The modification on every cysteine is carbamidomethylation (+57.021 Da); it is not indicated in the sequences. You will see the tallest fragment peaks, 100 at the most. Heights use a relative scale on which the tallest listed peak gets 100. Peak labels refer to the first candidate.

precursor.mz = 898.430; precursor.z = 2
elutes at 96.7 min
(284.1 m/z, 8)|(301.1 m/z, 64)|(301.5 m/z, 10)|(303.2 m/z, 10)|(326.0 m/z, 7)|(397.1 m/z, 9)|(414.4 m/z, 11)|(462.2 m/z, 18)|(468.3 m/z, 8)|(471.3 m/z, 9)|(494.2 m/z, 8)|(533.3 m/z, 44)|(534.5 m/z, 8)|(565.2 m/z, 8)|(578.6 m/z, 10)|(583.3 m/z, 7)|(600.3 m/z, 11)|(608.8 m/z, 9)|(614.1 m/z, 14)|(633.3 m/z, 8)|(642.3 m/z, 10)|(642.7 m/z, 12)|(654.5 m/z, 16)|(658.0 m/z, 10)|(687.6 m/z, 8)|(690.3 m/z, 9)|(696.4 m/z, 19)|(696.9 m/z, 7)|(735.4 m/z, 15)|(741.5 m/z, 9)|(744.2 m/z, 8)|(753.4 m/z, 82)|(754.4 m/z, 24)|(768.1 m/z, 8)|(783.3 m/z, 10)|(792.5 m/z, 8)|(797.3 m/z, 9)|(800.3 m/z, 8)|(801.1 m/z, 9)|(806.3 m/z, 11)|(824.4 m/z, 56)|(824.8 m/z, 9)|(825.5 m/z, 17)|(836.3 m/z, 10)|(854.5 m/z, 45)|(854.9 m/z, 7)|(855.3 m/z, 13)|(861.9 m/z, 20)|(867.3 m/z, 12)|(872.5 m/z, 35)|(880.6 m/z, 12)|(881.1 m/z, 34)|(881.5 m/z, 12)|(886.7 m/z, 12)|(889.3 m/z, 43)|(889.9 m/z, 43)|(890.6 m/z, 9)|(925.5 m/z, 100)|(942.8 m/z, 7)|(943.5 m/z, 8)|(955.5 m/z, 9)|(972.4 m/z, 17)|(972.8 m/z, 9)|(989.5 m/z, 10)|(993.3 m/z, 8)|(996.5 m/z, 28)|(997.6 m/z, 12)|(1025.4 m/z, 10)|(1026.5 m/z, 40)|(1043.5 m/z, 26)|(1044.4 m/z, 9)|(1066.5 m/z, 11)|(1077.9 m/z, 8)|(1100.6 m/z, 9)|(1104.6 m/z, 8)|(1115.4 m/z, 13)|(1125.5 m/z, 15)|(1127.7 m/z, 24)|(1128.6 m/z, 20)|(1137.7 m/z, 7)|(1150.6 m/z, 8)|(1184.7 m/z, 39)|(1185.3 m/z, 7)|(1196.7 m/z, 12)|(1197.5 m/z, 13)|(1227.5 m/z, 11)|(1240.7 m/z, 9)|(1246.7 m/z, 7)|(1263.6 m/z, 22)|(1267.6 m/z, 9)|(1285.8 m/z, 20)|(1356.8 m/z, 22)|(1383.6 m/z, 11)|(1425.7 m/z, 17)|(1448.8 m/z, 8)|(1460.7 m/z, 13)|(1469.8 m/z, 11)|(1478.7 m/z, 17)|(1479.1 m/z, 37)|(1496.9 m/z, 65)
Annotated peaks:
462.2 → y4
533.3 → y5
583.3 → b5-NH3
600.3 → b5
696.4 → y6
735.4 → y7-H2O
753.4 → y7
754.4 → y7 isotope
783.3 → b7-NH3
800.3 → b7
824.4 → y8
889.3 → parent-H2O²⁺
955.5 → b9-NH3
972.4 → b9
996.5 → y10
997.6 → y10 isotope
1025.4 → b10-H2O
1043.5 → b10
1044.4 → b10 isotope
1100.6 → b11
1125.5 → y11
1196.7 → y12
1246.7 → b12-NH3
1263.6 → b12
1425.7 → y14
Top hit: IAWNDAETAAGYALSSR
Reliability: very strong, 98%
Modifications: none; Calculated mass: 1794.8537 Da; Protein: Propionyl-CoA carboxylase alpha chain, mitochondrial (AB1Y20_020097, A0AB34JU76); Location: 178-194; Taxon: Prymnesium parvum; Neutral mass: 1794.845 Da; Order not shown by the fragments: I1-W3, N4-D5, T8-A9, L14-R17

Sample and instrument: The sample was sourced from Prymnesium parvum. Recorded for this sample: strain: 12B1; material: lyophilized cell pellet; extract: tryptic peptides (urea/SDS lysate). The peptides result from digestion with trypsin. Instrument and fragmentation method: Orbitrap Fusion, CID. The fragment scans are low resolution (about ±0.5 m/z).